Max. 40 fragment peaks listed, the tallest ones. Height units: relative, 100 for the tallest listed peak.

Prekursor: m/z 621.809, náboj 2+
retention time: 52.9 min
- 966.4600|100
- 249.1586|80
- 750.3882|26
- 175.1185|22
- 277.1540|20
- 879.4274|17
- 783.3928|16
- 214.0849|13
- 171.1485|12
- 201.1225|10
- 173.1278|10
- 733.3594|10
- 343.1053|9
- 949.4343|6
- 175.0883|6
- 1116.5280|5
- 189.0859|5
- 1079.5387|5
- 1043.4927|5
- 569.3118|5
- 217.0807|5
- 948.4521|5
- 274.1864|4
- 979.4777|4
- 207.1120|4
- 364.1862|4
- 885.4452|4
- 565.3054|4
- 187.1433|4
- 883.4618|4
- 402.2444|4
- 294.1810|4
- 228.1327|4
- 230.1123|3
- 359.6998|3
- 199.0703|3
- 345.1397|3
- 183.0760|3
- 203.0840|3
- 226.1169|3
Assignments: 966.4600 is y8; 249.1586 is a2; 750.3882 is y6; 175.1185 is y1; 277.1540 is b2; 879.4274 is y7; 201.1225 is internal-LS; 173.1278 is internal-LS-CO; 733.3594 is y6-NH3; 949.4343 is y8-NH3; 189.0859 is internal-SE-CO; 1079.5387 is y9; 217.0807 is internal-SE; 948.4521 is y8-H2O; 274.1864 is y2; 364.1862 is b3; 565.3054 is y4; 402.2444 is y3; 228.1327 is internal-QV; 199.0703 is internal-SE-H2O; 345.1397 is internal-SEQ
Peptide: YLSEQGYQVR, probability 99%
Modifications: none | Calculated monoisotopic mass: 1241.6041 Da | Matched intensity: 76% | Order taken from the database: Q5-G6

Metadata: The digestion used trypsin. Run on Q Exactive.